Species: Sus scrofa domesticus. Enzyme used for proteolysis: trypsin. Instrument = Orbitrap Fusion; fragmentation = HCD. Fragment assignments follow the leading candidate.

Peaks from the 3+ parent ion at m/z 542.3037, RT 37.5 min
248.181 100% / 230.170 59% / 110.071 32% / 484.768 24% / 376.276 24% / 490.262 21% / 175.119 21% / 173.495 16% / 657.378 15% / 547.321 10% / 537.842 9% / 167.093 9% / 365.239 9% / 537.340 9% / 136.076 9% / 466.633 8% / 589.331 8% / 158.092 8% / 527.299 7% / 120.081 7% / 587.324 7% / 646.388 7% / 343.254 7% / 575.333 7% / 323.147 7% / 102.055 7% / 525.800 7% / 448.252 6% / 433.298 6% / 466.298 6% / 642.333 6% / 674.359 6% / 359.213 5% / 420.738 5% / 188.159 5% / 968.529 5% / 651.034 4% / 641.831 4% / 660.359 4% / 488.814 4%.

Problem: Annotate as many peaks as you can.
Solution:
110.071 → immonium H
158.092 → y1-NH3
175.119 → y1
230.170 → whole tag
323.147 → internal-GAH[Carbamidomethyl]
343.254 → b1
420.738 → y7²⁺
448.252 → y4
484.768 → y9²⁺
490.262 → b7²⁺
547.321 → y5
589.331 → b9²⁺
641.831 → y12²⁺
642.333 → y12²⁺ 13C
646.388 → y6
657.378 → b4
968.529 → y9

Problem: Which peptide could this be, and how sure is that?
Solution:
- [TMT6plex]-LAQDGAH[Carbamidomethyl]VVVSSR (good)

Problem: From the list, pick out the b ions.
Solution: b1, b4, b7 and b9.

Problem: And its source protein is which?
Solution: Dehydrogenase/reductase SDR family member 4 (DHRS4, Q8WNV7), residues 53 to 65 (other genes whose proteins hold it: 2).

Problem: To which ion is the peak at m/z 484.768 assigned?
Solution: At m/z 484.768 the ion is y9²⁺, which denotes the last 9 residues (GAHVVVSSR), charge 2+.